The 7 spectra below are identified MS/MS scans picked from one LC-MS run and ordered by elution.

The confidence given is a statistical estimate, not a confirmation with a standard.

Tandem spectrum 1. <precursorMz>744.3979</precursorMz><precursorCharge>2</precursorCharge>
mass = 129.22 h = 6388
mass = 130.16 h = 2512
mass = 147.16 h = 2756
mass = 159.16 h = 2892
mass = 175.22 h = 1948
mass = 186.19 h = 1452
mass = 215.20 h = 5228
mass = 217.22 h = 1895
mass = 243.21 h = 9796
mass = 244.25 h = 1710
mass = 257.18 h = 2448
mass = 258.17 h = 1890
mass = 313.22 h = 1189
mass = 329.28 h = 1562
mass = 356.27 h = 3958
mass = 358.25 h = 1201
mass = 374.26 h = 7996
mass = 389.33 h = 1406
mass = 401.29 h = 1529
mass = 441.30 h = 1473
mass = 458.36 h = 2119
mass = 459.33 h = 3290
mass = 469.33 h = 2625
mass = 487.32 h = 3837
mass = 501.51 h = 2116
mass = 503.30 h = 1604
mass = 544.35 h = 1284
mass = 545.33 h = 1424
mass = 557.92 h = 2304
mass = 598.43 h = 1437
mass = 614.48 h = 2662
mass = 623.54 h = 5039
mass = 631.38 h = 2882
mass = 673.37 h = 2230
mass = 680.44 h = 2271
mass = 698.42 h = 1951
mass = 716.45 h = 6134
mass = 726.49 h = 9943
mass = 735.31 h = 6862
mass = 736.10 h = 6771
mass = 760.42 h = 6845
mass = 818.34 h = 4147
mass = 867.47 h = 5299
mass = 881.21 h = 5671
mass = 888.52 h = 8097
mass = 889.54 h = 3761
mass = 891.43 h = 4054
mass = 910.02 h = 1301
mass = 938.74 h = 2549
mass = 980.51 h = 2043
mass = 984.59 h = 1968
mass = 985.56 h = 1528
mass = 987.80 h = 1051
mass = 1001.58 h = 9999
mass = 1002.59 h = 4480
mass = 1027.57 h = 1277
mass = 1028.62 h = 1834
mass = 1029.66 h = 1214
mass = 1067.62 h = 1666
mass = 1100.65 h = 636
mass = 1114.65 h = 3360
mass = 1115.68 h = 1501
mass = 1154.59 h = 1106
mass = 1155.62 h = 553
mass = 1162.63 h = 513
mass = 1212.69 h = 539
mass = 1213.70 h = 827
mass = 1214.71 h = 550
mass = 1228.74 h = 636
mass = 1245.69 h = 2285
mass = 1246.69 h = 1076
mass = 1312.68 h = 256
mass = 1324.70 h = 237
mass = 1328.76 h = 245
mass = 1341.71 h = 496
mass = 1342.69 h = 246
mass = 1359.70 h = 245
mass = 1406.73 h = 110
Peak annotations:
- y1 +K, 147.16
- y3 +NQ, 389.33
- y4 +N, 503.30
- y5 +Q, 631.38
- y6 +E, 760.42
- y7 +K, 888.52
- y8 +L, 1001.58
- y8^2, 501.51
- y9 +I, 1114.65
- y9^2, 557.92
- y10 +M, 1245.69
- y10^2, 623.54
- b2 +EL, 243.21
- b3 +M, 374.26
- b4 +I, 487.32
- b10, 1213.70
- b11 +Q, 1341.71
- y1-H2O, 129.22
- y2-H2O, 257.18
- y8-NH3, 984.59
- y10-NH3, 1228.74
- b3-H2O, 356.27
- b4-H2O, 469.33
- b11-NH3, 1324.70
- a2, 215.20
- a4, 459.33
- precursor-H2O^2, 735.31
- y7 iso1, 889.54
- y8 iso1, 1002.59
- y9 iso1, 1115.68
- b10 iso1, 1214.71
- y10 iso1, 1246.69
- b11 iso1, 1342.69
Candidate sequences:
  ELMILKEQNNQK: confident
Modifications: none
Formula: C63H110N18O21S
Monoisotopic mass: 1486.7814 Da
Mass error: -0.1 ppm
Intensity explained: 55%
Bond coverage: 10 of 11
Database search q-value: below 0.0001
Order taken from the database: E1-L2

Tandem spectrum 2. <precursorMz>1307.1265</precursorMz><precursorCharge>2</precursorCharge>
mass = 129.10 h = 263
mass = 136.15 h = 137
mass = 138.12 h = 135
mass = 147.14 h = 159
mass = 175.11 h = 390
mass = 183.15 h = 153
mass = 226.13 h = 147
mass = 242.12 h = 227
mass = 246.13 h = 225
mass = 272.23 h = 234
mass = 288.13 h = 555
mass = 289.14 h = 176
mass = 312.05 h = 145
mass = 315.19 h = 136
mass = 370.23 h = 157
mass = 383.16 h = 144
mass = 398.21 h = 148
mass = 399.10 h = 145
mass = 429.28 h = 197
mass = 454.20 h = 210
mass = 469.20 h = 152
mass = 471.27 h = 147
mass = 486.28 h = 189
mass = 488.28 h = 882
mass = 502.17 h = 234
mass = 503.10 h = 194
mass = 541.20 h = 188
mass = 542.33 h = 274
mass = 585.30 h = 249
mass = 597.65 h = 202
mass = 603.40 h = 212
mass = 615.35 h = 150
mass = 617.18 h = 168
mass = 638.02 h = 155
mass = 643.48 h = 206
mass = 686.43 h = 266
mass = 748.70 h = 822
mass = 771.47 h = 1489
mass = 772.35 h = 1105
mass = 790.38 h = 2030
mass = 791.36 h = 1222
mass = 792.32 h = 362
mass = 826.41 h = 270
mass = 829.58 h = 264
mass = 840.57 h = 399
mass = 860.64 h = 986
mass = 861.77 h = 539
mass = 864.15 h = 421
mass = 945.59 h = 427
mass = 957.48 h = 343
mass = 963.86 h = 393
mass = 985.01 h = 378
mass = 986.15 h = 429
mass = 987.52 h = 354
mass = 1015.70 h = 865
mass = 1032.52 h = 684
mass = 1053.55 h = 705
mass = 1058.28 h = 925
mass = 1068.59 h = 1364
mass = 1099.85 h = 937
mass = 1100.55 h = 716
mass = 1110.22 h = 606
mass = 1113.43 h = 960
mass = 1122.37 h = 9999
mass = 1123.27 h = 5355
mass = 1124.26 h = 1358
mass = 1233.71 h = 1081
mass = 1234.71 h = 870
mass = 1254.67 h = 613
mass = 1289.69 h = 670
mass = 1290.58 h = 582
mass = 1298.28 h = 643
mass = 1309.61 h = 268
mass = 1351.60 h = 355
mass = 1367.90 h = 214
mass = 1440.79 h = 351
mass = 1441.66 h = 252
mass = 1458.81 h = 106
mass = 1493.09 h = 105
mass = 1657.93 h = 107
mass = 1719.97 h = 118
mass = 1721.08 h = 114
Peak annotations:
- y1 +R, 175.11
- y2 +A, 246.13
- y4 +NK, 488.28
- y5 +D, 603.40
- y7 +PA, 771.47
- y10 +PAE, 1068.59
- y12 +GE, 1254.67
- y14 +GE, 1440.79
- y21^2, 1099.85
- b2 +IQ, 242.12
- b9, 957.48
- y5-H2O, 585.30
- b8-H2O, 826.41
- precursor-H2O^2, 1298.28
- y14 iso1, 1441.66
Candidate sequences:
  IQSSPMTVISEGEGEPAEPADNKAR: fairly confident
Modifications: none
Formula: C108H177N31O42S
Monoisotopic mass: 2612.2388 Da
Mass error: -0.1 ppm
Intensity explained: 17%
Bond coverage: 11 of 24
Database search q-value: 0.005
Order taken from the database: I1-Q2, P5-I9, S10-E11, G12-E13, G14-E15, P16-E18, P19-A20, N22-K23

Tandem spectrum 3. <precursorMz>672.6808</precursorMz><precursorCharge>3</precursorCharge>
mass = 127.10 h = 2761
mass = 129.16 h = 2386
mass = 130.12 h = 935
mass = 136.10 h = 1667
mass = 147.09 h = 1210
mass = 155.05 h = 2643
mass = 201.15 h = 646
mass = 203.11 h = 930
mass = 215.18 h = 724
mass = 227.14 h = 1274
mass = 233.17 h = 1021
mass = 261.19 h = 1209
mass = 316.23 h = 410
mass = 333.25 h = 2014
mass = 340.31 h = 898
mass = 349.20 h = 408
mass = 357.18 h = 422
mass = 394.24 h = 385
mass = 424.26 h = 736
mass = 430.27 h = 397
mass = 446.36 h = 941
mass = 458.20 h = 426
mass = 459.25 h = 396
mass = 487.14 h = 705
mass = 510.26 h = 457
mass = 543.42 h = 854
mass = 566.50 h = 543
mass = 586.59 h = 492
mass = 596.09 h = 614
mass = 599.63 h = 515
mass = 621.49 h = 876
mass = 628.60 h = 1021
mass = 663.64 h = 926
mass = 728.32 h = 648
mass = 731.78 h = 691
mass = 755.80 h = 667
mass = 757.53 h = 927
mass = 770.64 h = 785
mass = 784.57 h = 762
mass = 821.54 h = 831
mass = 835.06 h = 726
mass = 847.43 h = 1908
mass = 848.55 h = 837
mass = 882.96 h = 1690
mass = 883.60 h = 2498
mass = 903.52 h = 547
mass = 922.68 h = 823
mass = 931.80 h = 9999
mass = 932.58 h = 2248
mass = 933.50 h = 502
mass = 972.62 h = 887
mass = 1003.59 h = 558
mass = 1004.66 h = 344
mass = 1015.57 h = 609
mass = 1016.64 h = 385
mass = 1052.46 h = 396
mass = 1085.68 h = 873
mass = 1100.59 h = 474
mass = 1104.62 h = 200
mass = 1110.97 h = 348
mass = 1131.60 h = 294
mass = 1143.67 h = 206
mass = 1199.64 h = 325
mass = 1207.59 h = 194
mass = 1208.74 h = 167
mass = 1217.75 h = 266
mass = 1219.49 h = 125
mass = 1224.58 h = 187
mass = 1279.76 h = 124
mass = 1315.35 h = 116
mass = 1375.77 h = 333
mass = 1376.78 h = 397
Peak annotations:
- y1 +K, 147.09
- y8, 847.43
- y8^2, 424.26
- y10 +GV, 1003.59
- y11 +K, 1131.60
- y11^2, 566.50
- y13 +PF, 1375.77
- y16^2 +PEY, 882.96
- y17^2 +P, 931.80
- y17^3, 621.49
- b2 +GP, 155.05
- y1-H2O, 129.16
- y2-NH3, 233.17
- y4-H2O, 430.27
- y17-H2O^2, 922.68
- b10-H2O, 1052.46
- a2, 127.10
- imm(Y), 136.10
- y8 iso1, 848.55
- y10 iso1, 1004.66
Candidate sequences:
  GPPPEYPFKGVPSQSVVCK: confident
Modifications: none
Formula: C93H142N22O26S
Monoisotopic mass: 2015.0186 Da
Mass error: +1.0 ppm
Intensity explained: 47%
Bond coverage: 7 of 18
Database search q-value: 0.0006
Order taken from the database: G1-P2, P4-Y6, P7-F8, G10-V11, P12-C18

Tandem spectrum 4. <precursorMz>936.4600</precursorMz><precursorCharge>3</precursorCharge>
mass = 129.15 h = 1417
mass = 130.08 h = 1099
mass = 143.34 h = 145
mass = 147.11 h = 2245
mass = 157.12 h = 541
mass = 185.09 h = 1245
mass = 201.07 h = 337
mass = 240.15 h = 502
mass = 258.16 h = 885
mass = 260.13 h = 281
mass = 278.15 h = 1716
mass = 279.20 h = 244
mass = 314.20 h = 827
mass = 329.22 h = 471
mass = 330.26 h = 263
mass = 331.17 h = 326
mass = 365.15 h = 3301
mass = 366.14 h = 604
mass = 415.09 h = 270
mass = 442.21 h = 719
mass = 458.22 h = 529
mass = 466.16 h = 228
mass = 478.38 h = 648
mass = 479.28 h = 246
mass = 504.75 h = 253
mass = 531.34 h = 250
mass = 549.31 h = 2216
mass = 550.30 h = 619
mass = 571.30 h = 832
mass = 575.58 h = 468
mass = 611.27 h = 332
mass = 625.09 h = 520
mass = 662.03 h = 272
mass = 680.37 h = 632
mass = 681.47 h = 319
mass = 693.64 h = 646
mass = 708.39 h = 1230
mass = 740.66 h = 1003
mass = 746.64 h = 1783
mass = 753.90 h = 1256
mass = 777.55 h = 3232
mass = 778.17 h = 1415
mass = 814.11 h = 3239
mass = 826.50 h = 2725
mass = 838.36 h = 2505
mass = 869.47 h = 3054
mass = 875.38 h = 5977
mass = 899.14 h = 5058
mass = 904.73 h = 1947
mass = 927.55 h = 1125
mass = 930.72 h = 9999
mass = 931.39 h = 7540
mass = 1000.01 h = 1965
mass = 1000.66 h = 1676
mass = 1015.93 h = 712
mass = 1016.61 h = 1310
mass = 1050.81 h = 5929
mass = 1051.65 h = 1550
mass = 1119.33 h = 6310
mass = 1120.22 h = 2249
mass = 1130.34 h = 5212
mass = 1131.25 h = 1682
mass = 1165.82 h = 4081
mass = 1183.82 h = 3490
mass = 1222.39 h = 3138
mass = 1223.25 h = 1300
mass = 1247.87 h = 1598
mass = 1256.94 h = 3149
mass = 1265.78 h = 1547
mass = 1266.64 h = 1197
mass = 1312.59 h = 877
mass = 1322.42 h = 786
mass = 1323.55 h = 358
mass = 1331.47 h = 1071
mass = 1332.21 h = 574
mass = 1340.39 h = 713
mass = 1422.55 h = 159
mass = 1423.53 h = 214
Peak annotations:
- y1 +K, 147.11
- y2 +M, 278.15
- y3 +S, 365.15
- y4 +I, 478.38
- y5 +A, 549.31
- y12^2, 693.64
- y14^2 +LQ, 814.11
- y17^2 +QED, 1000.01
- y18^2 +T, 1050.81
- y19^2 +H, 1119.33
- y19^3, 746.64
- y20^2 +E, 1183.82
- y21^2 +Q, 1247.87
- y22^2 +E, 1312.59
- y23^3 +A, 899.14
- b2 +IA, 185.09
- b3 +E, 314.20
- b4 +Q, 442.21
- b5 +E, 571.30
- b6 +H, 708.39
- b12, 1422.55
- b17^2, 1015.93
- b19^2 +LD, 1130.34
- b19^3, 753.90
- b20^2 +A, 1165.82
- b21^2 +I, 1222.39
- b22^2 +S, 1265.78
- b23^2 +M, 1331.47
- y1-H2O, 129.15
- y2-H2O, 260.13
- y5-H2O, 531.34
- a2, 157.12
- a6, 680.37
- y7 or b20^3, 777.55
- y22^3 or y8-NH3, 875.38
- precursor-H2O^3, 930.72
- y3 iso1, 366.14
- y4 iso1, 479.28
- y5 iso1, 550.30
Candidate sequences:
  IAEQEHTQEDLQHLRSDLDAISMK: confident
Modifications: none
Formula: C117H191N35O43S
Monoisotopic mass: 2806.3556 Da
Mass error: +0.9 ppm
Intensity explained: 66%
Bond coverage: 15 of 23
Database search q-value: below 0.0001
Order taken from the database: Q8-D10, L11-Q12, H13-D17, L18-D19

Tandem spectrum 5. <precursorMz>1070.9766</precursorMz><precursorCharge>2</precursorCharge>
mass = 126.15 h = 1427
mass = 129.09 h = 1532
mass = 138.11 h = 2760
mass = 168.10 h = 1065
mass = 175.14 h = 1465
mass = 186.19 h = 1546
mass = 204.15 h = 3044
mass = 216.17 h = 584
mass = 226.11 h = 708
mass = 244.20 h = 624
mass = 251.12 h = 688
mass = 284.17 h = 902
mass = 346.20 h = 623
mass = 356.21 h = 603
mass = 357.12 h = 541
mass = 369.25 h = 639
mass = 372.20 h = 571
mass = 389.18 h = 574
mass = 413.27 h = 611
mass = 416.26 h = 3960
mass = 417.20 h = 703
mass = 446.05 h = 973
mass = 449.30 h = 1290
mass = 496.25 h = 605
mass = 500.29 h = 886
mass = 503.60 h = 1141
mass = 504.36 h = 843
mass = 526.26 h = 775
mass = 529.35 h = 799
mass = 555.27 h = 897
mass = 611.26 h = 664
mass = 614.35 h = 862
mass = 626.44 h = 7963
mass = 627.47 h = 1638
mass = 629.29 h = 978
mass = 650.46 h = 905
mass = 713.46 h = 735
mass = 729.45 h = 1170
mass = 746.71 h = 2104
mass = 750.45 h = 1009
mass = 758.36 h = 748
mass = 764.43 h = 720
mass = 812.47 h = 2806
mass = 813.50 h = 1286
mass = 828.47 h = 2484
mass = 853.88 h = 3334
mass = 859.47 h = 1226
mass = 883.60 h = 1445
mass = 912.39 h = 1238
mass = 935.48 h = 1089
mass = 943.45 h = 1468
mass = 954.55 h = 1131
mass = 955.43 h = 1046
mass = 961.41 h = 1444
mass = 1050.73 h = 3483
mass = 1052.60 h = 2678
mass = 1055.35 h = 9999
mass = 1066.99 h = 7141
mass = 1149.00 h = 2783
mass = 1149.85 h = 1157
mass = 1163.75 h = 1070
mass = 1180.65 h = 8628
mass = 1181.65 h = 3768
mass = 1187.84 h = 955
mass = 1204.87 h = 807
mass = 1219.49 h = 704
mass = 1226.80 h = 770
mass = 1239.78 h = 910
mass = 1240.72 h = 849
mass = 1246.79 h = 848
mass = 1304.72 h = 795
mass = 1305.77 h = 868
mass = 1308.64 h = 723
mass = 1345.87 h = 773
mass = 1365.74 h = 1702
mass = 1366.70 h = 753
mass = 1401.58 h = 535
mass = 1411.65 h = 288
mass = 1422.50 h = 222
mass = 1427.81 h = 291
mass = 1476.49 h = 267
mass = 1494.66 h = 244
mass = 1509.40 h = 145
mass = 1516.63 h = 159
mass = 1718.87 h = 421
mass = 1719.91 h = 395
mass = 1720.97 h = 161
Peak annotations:
- y1 +R, 175.14
- y4 +PSG, 416.26
- y5 +L, 529.35
- y6 +P, 626.44
- y7 +W, 812.47
- y8 +A, 883.60
- y9 +A, 954.55
- y11 +PE, 1180.65
- y12 +Q, 1308.64
- y13 +G, 1365.74
- y14 +E, 1494.66
- b9, 961.41
- b3-H2O, 284.17
- b4-H2O, 413.27
- b5-H2O, 500.29
- b6-H2O, 629.29
- b7-H2O, 758.36
- b9-H2O, 943.45
- y4 iso1, 417.20
- y6 iso1, 627.47
- y7 iso1, 813.50
- y11 iso1, 1181.65
- y13 iso1, 1366.70
Candidate sequences:
  EDGESEEGQPEAAWPLPSGR: confident
Modifications: none
Formula: C90H133N25O36
Monoisotopic mass: 2139.9345 Da
Mass error: +1.9 ppm
Intensity explained: 36%
Bond coverage: 11 of 19
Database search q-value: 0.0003
Order taken from the database: E1-E6, P10-E11, P17-G19

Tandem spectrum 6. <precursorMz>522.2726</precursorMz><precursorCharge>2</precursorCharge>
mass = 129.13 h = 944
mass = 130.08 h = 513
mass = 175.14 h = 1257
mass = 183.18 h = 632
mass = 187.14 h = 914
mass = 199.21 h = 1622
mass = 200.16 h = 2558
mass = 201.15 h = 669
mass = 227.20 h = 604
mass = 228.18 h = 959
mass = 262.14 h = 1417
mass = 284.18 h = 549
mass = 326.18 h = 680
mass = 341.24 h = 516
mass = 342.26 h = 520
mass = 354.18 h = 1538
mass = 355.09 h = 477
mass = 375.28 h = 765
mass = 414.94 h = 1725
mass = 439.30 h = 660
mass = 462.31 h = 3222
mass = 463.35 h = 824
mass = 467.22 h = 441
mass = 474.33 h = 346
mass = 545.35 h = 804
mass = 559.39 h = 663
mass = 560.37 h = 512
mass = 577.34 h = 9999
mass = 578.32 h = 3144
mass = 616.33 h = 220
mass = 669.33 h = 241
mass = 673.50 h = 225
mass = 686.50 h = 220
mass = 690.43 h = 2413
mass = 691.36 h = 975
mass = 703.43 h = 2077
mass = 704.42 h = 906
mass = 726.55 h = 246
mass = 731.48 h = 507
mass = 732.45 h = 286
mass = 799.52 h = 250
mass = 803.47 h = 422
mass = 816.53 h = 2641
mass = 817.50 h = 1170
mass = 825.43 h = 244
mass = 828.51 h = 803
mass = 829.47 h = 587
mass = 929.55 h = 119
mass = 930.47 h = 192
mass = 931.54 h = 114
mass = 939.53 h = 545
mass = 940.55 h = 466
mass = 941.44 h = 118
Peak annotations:
- y1 +R, 175.14
- y2 +S, 262.14
- y3 +I, 375.28
- y4 +S, 462.31
- y5 +D, 577.34
- y6 +I, 690.43
- y7 +L, 803.47
- b3 +(-17.03)-QEL, 354.18
- b4 +I, 467.22
- b6 +DS, 669.33
- y5-H2O, 559.39
- a3, 326.18
- a4, 439.30
- b3 iso1, 355.09
- y4 iso1, 463.35
- y5 iso1, 578.32
- y6 iso1, 691.36
Candidate sequences:
  (-17.03)-QELIDSISR: confident
Modifications: cyclisation to pyroglutamate on the N-terminus
Formula: C44H74N12O17
Monoisotopic mass: 1042.5295 Da
Mass error: +1.1 ppm
Intensity explained: 53%
Bond coverage: 7 of 8
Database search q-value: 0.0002
Order taken from the database: Q1-E2

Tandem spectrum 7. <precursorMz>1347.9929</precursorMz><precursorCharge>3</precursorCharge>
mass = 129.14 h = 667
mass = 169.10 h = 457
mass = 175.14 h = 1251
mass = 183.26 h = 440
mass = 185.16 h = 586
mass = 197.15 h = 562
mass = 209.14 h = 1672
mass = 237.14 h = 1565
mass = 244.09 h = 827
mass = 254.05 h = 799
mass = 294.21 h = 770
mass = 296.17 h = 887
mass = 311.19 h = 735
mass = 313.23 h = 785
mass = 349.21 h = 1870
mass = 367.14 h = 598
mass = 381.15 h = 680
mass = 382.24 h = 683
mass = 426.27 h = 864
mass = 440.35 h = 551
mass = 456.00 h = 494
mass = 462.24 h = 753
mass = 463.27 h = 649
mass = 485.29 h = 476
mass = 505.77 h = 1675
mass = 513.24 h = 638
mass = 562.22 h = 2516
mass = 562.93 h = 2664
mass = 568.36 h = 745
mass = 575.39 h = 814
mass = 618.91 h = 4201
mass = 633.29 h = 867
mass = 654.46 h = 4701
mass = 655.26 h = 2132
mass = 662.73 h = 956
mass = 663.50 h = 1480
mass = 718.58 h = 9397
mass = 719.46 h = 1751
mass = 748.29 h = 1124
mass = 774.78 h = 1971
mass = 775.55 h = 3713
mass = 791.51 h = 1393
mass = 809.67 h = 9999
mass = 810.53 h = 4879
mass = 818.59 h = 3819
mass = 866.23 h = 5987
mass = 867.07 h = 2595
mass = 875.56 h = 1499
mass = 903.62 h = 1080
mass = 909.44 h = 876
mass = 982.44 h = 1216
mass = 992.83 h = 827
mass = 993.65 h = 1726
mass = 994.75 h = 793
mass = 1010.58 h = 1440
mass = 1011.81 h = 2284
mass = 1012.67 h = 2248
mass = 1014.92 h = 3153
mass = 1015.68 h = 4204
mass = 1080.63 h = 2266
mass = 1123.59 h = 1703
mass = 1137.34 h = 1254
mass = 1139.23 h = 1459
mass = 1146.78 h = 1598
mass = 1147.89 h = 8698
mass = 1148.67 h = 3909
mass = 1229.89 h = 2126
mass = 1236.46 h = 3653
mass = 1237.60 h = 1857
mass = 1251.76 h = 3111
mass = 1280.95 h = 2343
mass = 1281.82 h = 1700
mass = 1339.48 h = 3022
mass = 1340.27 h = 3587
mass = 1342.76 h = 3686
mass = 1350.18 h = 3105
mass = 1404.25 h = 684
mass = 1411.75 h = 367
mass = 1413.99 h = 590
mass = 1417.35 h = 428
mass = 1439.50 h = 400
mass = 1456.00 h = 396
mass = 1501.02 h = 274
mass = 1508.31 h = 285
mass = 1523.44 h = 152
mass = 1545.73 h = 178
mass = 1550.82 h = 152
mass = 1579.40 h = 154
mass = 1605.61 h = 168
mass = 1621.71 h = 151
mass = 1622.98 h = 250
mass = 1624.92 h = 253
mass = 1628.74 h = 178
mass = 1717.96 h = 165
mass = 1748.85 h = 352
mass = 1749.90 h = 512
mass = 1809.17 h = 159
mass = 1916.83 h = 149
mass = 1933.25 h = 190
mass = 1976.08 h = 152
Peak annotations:
- y1 +R, 175.14
- y3 +SS, 349.21
- y4 +L, 462.24
- y5 +L, 575.39
- y7 +SE, 791.51
- y9 +TT, 993.65
- y10 +S, 1080.63
- y12 +SL, 1280.95
- y22^2, 1147.89
- b2 +RH, 294.21
- b3 +S, 381.15
- b5 +HD, 633.29
- b6 +D, 748.29
- b7^2 +M, 440.35
- b8^2 +M, 505.77
- b9 +L, 1123.59
- b9^2, 562.22
- b10 +L, 1236.46
- b10^2, 618.91
- b11^2 +A, 654.46
- b12^2 +Q, 718.58
- b14^2 +LS, 818.59
- b15 +L, 1748.85
- y2-H2O, 244.09
- b21-H2O^2, 1137.34
- a1, 129.14
- a8 or b27-H2O^3, 982.44
- b8 or b18^2, 1010.58
- y9 iso1, 994.75
- b10 iso1, 1237.60
- y12 iso1, 1281.82
Candidate sequences:
  RHSHDDMMLLAQLSLPSSPSSLNEDSLSTTSELLSSR: confident
Modifications: none
Formula: C167H277N49O63S2
Monoisotopic mass: 4040.9419 Da
Mass error: +3.7 ppm
Intensity explained: 40%
Bond coverage: 20 of 36
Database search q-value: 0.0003
Order taken from the database: R1-H2, H4-D5, L13-S14, P16-D25, S26-L27, S31-E32

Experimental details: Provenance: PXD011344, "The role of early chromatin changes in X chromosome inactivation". The biological source of the sample is Mus musculus. Sample details: strain: TX1072 female embryonic stem cell line or derived clone; material: embryonic stem cell nuclear extract; extract: anti-FLAG immunoprecipitation, on-bead digest. Proteolytic enzyme: trypsin. Instrument = Orbitrap Fusion; fragmentation = HCD. Fragment m/z values are accurate only to about 0.5.